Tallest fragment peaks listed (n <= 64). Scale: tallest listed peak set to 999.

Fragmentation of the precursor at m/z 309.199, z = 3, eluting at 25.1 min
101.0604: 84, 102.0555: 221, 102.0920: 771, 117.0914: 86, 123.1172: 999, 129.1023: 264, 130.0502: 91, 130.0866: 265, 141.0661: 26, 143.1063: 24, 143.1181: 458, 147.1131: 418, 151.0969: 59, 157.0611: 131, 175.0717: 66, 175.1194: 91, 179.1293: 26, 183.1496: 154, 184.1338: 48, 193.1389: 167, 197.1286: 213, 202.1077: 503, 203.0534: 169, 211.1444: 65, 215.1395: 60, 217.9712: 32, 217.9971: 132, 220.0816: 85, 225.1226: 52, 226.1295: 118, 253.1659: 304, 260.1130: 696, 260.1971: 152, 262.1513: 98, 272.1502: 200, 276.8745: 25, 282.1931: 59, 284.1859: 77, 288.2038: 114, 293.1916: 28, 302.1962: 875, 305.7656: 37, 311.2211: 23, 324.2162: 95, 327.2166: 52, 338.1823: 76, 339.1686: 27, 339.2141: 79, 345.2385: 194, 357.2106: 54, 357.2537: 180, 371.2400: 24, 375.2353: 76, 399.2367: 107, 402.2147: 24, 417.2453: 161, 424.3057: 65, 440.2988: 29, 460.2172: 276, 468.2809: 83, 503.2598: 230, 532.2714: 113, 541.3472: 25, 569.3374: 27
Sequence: [Carbamidomethyl]-LRLEPLK, probability 30%
Observed mass: 924.575 Da
Labelled peaks: 102.0555 is imm. E, 129.1023 is y1-H2O, 130.0866 is y1-NH3, 143.1181 is a1, 147.1131 is y1, 179.1293 is y3²⁺, 260.1971 is y2, 327.2166 is b2, 357.2537 is y3, 440.2988 is b3, 468.2809 is y4-H2O, 541.3472 is a4, 569.3374 is b4

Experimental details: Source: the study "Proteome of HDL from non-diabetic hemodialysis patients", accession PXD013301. Sample origin: Homo sapiens. Sample conditions: material: HDL from plasma; clinical group: hemodialysis, non-diabetic. The proteins underwent trypsin digestion. Run on Q Exactive.